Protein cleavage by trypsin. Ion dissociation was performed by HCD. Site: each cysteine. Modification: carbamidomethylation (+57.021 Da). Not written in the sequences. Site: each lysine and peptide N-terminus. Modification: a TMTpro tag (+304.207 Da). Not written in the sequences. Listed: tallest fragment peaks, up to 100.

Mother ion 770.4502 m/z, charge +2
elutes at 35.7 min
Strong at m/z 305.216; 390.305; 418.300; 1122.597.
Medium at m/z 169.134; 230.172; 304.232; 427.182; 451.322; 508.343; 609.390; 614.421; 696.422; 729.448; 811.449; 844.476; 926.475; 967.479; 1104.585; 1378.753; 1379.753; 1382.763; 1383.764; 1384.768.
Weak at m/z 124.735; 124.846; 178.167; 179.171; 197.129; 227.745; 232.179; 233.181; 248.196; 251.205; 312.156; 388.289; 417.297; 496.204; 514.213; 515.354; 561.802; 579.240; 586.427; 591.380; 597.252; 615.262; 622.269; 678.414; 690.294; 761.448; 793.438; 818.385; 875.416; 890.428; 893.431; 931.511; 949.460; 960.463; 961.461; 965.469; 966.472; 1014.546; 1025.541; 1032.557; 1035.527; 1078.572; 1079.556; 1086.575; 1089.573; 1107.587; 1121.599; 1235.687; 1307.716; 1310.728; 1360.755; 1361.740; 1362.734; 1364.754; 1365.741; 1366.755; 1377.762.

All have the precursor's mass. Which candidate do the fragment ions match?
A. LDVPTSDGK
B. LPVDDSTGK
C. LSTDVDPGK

Answer: B (LPVDDSTGK). The number of matched b and y ions is 9 for A, 17 for B and 7 for C.

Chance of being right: 99%
Marked peaks:
451.322 y1
508.343 y2
609.390 y3
696.422 y4
811.449 y5
926.475 y6
1025.541 y7
1122.597 y8
561.802 y8(2+)
418.300 b1
515.354 b2
614.421 b3
729.448 b4
844.476 b5
931.511 b6
1032.557 b7
1089.573 b8
591.380 y3-H2O
678.414 y4-H2O
793.438 y5-H2O
1104.585 y8-H2O
1014.546 b7-H2O
390.305 a1
586.427 a3
761.448 p-H2O(2+)
169.134 int. PV-CO
197.129 int. PV
312.156 int. PVD
427.182 int. PVDD
514.213 int. PVDDS
615.262 int. PVDDST
305.216 intact tag